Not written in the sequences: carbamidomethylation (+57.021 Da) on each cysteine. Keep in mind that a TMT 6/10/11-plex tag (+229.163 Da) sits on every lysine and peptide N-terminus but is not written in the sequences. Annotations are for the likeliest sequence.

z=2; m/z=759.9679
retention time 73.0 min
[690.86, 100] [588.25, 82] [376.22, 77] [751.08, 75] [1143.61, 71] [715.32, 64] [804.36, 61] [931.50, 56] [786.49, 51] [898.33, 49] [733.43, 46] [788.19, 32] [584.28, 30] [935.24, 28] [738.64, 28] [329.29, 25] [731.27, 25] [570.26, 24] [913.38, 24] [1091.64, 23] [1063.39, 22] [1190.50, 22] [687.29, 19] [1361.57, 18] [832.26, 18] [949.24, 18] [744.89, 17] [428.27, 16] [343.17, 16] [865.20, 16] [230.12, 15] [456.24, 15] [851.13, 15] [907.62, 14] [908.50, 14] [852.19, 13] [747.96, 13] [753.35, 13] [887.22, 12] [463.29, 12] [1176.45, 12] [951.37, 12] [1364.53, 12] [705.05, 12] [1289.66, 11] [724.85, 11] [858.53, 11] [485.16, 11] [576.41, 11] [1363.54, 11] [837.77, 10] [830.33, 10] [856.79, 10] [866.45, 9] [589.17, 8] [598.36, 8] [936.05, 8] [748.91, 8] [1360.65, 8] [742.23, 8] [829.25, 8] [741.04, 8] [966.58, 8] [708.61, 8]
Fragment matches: y1 +K at 376.22 | y3 +PD at 588.25 | y4 +V at 687.29 | y5 +T at 788.19 | y6 +F at 935.24 | y8 +GV at 1091.64 | y9 +V at 1190.50 | b1 +V at 329.29 | b2 +V at 428.27 | b3 +G at 485.16 | b4 +V at 584.28 | b5 +F at 731.27 | b6 +T at 832.26 | b7 +V at 931.50 | b9 +PD at 1143.61 | y3-H2O at 570.26 | b7-H2O at 913.38 | parent-H2O 2+ at 751.08 | y3 iso1 at 589.17 | y6 iso1 at 936.05
Likeliest peptide: VVGVFTVPDK
How sure: near certain
PTMs: only the fixed ones
Monoisotopic mass: 1517.9223 Da
Precursor error: -0.7 ppm
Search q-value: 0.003
Protein match: Mitochondrial 10-formyltetrahydrofolate dehydrogenase (Aldh1l2, Q8K009)
Stretches of unproven order: P8-D9

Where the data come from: This one is from Mus musculus. Peptides were produced with trypsin as the protease. Fragmentation method: CID. Fragment m/z values are accurate only to about 0.5.